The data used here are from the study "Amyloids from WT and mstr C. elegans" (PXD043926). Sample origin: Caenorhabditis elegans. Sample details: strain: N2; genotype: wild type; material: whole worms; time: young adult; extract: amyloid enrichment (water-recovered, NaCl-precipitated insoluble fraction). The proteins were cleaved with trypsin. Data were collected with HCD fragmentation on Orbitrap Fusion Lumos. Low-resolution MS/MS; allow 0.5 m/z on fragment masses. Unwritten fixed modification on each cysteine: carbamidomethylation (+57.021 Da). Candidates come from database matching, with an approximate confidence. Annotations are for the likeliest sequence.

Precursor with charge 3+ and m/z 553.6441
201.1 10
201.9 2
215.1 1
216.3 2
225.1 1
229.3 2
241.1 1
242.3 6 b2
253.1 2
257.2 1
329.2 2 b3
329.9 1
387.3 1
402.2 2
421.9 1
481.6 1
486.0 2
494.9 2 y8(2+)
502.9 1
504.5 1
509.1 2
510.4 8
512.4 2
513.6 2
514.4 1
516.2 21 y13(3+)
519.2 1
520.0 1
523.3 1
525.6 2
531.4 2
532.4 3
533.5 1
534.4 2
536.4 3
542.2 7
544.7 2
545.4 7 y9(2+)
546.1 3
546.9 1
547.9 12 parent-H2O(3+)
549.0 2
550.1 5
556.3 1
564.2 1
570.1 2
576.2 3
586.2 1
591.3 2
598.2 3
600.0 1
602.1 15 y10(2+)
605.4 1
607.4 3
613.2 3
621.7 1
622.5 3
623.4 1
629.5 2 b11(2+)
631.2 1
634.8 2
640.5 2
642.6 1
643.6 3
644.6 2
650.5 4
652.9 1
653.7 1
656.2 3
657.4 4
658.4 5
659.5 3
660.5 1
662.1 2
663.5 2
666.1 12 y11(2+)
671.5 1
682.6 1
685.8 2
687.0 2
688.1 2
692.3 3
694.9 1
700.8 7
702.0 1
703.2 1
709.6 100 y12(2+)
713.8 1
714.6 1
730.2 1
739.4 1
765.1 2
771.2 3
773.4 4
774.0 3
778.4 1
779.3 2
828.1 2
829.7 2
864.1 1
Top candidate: LKSQLTSQLEEARR (99%)
Modifications: none | Calculated mass: 1657.9111 Da | Backbone bonds with an ion: 7 of 13 | Source protein: Myosin-4 (unc-54, P02566) | Protein positions: 1313-1326